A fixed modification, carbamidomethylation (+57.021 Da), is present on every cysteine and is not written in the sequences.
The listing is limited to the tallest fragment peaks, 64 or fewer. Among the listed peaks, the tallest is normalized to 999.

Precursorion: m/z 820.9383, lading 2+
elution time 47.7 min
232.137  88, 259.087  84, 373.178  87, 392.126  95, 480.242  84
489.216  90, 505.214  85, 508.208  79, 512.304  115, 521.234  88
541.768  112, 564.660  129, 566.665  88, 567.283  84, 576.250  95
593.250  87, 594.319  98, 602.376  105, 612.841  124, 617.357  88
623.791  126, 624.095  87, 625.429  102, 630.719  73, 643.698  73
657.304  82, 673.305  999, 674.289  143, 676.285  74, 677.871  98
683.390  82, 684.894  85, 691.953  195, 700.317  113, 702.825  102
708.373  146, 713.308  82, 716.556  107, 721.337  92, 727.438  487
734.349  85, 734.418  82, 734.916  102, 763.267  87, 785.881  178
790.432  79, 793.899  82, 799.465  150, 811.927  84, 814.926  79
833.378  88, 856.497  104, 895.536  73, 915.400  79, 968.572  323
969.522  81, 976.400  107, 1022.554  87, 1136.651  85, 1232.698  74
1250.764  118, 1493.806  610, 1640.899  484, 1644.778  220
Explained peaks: 392.126 -> y3, 505.214 -> y4, 576.250 -> y5, 673.305 -> y6, 727.438 -> b7, 968.572 -> b9, 1136.651 -> b11, 1493.806 -> b14, 811.927 -> parent-H2O++
Proposed peptide: LKDGSLIQLPAIDEE
Estimated probability: 85%
Runners-up: none
Modifications: none
Explained intensity: 33%
Bond coverage: 6 of 14
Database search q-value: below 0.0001
From protein: Cell division protein FtsQ (ftsQ, B8H082)
Location: 239-253
Organism: Caulobacter vibrioides

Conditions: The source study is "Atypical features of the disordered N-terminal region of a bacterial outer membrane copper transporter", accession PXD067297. Taxon: Caulobacter vibrioides NA1000. Sample conditions: strain: NA1000; medium: PYE. Digestion of the proteins employed trypsin. Source instrument: timsTOF Pro.